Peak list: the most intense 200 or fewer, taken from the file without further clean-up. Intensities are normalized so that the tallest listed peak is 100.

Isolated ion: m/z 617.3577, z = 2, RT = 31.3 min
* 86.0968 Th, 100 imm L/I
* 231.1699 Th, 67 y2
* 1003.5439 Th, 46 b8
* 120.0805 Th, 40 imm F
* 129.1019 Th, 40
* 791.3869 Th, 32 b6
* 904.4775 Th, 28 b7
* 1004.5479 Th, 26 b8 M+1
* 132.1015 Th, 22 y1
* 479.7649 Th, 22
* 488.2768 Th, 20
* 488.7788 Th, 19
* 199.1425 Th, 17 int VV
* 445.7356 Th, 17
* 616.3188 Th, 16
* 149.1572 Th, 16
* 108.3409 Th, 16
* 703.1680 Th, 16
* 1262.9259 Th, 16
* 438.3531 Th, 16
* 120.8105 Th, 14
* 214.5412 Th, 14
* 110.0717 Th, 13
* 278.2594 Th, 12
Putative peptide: KEKEFELVVL - 0.90
Modifications: none
Elemental formula: C58H96N12O17
Monoisotopic mass: 1232.7016 Da
Intensity explained: 58%
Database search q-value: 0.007
From protein: ATP-sensitive inward rectifier potassium channel 15 (KCNJ15, Q99712)
Position in protein: 273-282
Organism: Homo sapiens
Stretches of unproven order: K1-E6

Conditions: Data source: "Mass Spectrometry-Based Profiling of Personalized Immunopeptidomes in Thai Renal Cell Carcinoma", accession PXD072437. Source species: Homo sapiens. Conditions of this sample: material: kidney tumour tissue; clinical group: renal cell carcinoma; extract: HLA class I immunopeptides (W6/32 immunoprecipitation); fraction: 7. Protease treatment was omitted before the peptides were measured. Data were collected on Q Exactive HF.